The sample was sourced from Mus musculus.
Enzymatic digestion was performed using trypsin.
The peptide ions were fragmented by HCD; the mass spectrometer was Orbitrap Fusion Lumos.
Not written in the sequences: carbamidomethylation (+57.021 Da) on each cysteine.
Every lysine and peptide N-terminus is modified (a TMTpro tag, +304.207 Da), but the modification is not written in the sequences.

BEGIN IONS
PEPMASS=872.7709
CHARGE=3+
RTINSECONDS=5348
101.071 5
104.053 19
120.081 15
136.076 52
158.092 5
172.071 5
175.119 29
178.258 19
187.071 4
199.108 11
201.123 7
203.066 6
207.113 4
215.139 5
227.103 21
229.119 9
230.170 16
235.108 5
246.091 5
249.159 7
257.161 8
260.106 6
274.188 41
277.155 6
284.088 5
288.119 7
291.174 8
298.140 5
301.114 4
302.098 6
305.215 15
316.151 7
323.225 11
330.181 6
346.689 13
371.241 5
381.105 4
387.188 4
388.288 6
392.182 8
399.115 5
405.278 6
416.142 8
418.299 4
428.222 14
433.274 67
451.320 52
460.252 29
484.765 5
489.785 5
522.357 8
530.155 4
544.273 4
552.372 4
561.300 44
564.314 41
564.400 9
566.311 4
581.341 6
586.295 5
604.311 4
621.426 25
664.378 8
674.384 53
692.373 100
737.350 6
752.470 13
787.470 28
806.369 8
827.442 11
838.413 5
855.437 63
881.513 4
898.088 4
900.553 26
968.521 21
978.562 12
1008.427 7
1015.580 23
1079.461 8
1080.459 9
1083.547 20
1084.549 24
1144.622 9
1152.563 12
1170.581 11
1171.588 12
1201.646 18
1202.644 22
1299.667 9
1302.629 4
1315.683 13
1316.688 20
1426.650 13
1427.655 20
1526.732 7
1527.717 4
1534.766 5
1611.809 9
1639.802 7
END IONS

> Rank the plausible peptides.
QMQYLDSMNGEDLLLTGEVR [99%]

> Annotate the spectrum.
101.071 [imm. Q], 104.053 [imm. M], 136.076 [imm. Y], 158.092 [y1-NH3], 172.071 [int NG], 175.119 [y1], 187.071 [int GE], 201.123 [int LD-CO], 203.066 [int DS], 215.139 [int LT], 229.119 [int LD], 246.091 [int MN], 249.159 [int YL-CO], 257.161 [y2-NH3], 260.106 [int MQ], 274.188 [y2], 277.155 [int YL], 284.088 [int GED-H2O], 288.119 [int TGE], 298.140 [int LDS-H2O], 301.114 [int NGE], 302.098 [int GED], 305.215 [intact tag], 316.151 [int LDS], 387.188 [int TGEV], 392.182 [int YLD], 405.278 [a1], 416.142 [int NGED], 433.274 [b1], 460.252 [y4], 544.273 [y5-NH3], 561.300 [y5], 564.314 [b2], 664.378 [a3], 674.384 [y6], 692.373 [b3], 787.470 [y7], 827.442 [a4], 838.413 [b4-NH3], 855.437 [b4], 900.553 [y8], 968.521 [b5], 1015.580 [y9], 1083.547 [b6], 1084.549 [b6 iso1], 1144.622 [y10], 1152.563 [b7-H2O], 1170.581 [b7], 1171.588 [b7 iso1], 1201.646 [y11], 1202.644 [y11 iso1], 1315.683 [y12], 1316.688 [y12 iso1]

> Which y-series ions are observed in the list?
y1, y2, y4, y5, y6, y7, y8, y9, y10, y11 and y12.

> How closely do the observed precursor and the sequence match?
We calculate m/z 872.7705, so the error is +0.5 ppm.

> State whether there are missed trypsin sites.
No missed cleavages.

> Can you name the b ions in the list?
b1, b2, b3, b4, b5, b6 and b7.